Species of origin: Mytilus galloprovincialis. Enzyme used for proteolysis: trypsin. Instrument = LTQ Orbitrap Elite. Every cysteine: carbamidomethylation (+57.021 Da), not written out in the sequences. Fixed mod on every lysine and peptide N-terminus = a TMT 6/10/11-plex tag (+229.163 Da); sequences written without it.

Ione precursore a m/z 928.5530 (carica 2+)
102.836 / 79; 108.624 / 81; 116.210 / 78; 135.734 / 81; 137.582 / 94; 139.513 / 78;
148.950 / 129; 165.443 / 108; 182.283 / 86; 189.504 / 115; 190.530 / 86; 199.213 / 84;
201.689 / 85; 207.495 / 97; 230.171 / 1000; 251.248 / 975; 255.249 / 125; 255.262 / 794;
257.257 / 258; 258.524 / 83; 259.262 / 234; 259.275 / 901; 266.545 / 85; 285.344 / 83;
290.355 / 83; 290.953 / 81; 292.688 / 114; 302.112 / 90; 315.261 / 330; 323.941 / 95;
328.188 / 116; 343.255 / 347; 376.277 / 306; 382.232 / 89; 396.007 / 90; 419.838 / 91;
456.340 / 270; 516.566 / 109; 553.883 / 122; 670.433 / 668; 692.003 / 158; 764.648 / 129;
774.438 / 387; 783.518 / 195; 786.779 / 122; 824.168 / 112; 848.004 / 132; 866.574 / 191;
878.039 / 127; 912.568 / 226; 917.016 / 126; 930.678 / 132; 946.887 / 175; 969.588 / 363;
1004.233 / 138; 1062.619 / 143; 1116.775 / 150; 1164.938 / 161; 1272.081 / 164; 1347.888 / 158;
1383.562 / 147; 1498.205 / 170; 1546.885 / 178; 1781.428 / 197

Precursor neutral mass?
Neutral mass = 2 × (m/z − 1.00728) = 1855.091 Da.

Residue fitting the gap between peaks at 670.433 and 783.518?
Observed difference: 113.085. Matching residue: leucine or isoleucine (L/I). Residue mass: 113.084.

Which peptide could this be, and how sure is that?
ILVDIEGLPWDK
Match probability: 0.99

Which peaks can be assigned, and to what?
intact tag	230.171
a1	315.261
internal-LVD	328.188
b1	343.255
y1	376.277
b2	456.340
b4	670.433
y4	774.438
b5	783.518
b6	912.568
b7	969.588

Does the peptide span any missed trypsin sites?
Zero missed sites.

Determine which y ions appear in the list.
y1 and y4.

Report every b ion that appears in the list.
b1, b2, b4, b5, b6 and b7.